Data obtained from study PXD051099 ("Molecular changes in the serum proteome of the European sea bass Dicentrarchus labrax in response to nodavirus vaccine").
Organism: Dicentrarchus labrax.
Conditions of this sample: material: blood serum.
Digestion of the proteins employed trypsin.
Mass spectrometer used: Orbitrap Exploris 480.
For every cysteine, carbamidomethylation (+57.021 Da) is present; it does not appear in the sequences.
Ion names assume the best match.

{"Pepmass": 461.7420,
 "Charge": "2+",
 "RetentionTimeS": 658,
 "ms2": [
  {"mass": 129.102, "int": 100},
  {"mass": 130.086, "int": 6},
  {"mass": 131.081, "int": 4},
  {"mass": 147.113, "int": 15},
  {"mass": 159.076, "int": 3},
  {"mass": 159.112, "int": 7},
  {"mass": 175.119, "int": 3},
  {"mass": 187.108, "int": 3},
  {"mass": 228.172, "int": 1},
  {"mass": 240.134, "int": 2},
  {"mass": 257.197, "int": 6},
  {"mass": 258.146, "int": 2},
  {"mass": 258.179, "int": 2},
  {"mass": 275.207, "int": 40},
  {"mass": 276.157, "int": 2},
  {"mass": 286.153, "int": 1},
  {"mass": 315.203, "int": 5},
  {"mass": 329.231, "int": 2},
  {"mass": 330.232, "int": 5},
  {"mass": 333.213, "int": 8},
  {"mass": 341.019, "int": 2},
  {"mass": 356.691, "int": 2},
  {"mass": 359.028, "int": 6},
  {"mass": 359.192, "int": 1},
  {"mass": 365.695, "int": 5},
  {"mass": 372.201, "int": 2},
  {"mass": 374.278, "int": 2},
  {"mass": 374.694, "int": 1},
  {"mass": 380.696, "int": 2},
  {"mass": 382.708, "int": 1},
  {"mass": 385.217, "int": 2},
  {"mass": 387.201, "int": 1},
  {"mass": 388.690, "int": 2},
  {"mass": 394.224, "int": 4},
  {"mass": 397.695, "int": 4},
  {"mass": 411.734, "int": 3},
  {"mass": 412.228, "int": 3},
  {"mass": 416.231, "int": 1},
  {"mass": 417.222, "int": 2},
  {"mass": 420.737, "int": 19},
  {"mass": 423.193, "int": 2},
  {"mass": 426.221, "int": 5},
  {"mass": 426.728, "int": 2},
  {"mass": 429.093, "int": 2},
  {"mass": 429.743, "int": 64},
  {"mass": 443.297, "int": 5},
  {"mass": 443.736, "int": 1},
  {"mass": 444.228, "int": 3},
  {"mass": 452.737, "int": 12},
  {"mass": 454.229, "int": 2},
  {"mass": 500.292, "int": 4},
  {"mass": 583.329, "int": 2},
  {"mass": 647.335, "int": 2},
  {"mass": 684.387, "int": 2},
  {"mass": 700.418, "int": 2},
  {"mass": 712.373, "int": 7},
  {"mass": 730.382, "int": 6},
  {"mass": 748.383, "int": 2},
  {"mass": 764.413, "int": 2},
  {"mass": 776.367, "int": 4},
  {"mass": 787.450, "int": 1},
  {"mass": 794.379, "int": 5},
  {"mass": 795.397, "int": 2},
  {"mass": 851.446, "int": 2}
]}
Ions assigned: 147.113 -> y1; 276.157 -> y2; 423.193 -> y3; 764.413 -> y6; 382.708 -> y6 2+; 851.446 -> y7; 426.221 -> y7 2+; 159.076 -> b2; 372.201 -> b4; 500.292 -> b5; 647.335 -> b6; 776.367 -> b7; 388.690 -> b7 2+; 129.102 -> y1-H2O; 130.086 -> y1-NH3; 258.146 -> y2-H2O; 359.192 -> y3-CH4SO; 394.224 -> y7-CH4SO 2+; 417.222 -> y7-H2O 2+; 583.329 -> b6-CH4SO; 712.373 -> b7-CH4SO; 131.081 -> a2; 748.383 -> a7; 429.743 -> precursor-CH4SO 2+; 452.737 -> precursor-H2O 2+
Assignment: ASGRKM[Oxidation]EK [0.99]
PTMs: oxidation on M6
Calculated mass: 921.4702 Da
Intensity explained: 59%
Bonds covered: 6 of 7
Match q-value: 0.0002
Stretches of unproven order: G3-R4